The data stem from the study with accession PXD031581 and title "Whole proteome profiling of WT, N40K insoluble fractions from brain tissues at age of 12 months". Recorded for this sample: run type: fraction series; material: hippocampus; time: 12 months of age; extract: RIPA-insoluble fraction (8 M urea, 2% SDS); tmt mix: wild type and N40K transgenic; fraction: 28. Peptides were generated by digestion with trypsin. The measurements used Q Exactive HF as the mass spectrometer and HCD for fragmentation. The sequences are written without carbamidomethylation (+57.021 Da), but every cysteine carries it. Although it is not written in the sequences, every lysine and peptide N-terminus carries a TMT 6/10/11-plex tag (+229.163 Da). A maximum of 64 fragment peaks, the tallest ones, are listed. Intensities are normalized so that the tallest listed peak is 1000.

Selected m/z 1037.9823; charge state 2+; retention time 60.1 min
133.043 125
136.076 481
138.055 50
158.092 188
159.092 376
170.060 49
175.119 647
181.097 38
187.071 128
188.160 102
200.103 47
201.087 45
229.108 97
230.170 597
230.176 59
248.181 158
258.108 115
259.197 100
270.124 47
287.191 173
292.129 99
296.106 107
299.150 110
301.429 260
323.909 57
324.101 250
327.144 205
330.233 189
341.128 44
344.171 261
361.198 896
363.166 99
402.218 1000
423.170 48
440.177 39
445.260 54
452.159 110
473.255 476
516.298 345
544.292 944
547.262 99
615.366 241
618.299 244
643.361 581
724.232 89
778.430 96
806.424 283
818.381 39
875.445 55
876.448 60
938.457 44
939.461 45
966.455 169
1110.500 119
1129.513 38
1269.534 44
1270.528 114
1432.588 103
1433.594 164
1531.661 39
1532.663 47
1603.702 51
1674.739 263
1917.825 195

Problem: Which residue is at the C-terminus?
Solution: It is arginine (R).

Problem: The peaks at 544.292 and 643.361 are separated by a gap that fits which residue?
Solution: The residue mass of valine (V) is 99.068, which matches the gap of 99.069.

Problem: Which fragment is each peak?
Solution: 175.119 -> y1, 361.198 -> y2, 547.262 -> y4, 618.299 -> y5, 818.381 -> y7, 1269.534 -> y10, 1432.588 -> y11, 1531.661 -> y12, 287.191 -> b1, 402.218 -> b2, 473.255 -> b3, 544.292 -> b4, 643.361 -> b5, 806.424 -> b6, 966.455 -> b7, 1129.513 -> b8, 158.092 -> y1-NH3, 344.171 -> y2-NH3, 259.197 -> a1, 445.260 -> a3, 516.298 -> a4, 615.366 -> a5, 778.430 -> a6, 938.457 -> a7, 187.071 -> DA internal, 200.103 -> QA internal, 201.087 -> AE internal, 258.108 -> DAA internal, 292.129 -> YQ internal, 296.106 -> YC-CO internal, 324.101 -> YC internal, 363.166 -> YQA internal, 423.170 -> VYC internal, 452.159 -> CYQ internal, 133.043 -> imm(C(cam)), 136.076 -> imm(Y), 159.092 -> imm(W), 230.170 -> tag ion, 939.461 -> a7 isotope, 1433.594 -> y11 isotope, 1532.663 -> y12 isotope

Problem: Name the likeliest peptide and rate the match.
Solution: GDAAVYCYQAEAGEWR, very strong

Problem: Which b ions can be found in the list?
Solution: b1, b2, b3, b4, b5, b6, b7 and b8.